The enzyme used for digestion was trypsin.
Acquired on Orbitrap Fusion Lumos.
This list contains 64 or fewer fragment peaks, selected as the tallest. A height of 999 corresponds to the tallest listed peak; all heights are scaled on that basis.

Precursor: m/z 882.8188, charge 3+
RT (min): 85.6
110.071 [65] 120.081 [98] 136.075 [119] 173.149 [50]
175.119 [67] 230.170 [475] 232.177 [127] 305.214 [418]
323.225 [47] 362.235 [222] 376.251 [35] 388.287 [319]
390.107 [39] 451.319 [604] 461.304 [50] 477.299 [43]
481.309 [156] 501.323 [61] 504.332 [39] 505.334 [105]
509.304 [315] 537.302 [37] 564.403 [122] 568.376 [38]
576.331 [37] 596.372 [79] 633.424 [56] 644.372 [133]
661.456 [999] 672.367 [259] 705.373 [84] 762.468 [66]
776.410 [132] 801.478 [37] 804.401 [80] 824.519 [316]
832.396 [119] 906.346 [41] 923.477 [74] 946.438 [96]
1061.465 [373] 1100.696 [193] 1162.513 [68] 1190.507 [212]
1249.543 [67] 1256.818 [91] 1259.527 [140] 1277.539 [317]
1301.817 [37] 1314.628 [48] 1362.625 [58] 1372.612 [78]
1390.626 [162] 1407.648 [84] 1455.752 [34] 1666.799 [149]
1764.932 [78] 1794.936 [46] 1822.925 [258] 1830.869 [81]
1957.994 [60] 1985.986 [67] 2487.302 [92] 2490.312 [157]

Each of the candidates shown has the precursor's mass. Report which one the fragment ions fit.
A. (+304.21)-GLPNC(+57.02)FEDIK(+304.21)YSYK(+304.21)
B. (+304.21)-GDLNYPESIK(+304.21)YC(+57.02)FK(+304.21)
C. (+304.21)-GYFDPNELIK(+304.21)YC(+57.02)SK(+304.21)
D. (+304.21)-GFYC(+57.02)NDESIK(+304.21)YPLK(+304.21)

D, that is, (+304.21)-GFYC(+57.02)NDESIK(+304.21)YPLK(+304.21). b and y ions matched in the spectrum: 2 for A, 2 for B, 3 for C and 16 for D.

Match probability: 99%
Annotation:
y1 451.319
y2 564.403
y3 661.456
y4 824.519
y5 1256.818
b1 362.235
b2 509.304
b3 672.367
b4 832.396
b5 946.438
b6 1061.465
b7 1190.507
b8 1277.539
b9 1390.626
b10 1822.925
b11 1985.986
b8-H2O 1259.527
b9-H2O 1372.612
a2 481.309
a3 644.372
a4 804.401
a7 1162.513
a8 1249.543
a9 1362.625
a10 1794.936
a11 1957.994
int C(+57.02)ND 390.107
int K(+304.21)Y-CO 568.376
int K(+304.21)Y 596.372
int SIK(+304.21) 633.424
int ESIK(+304.21) 762.468
imm. F 120.081
imm. Y 136.075
whole tag 305.214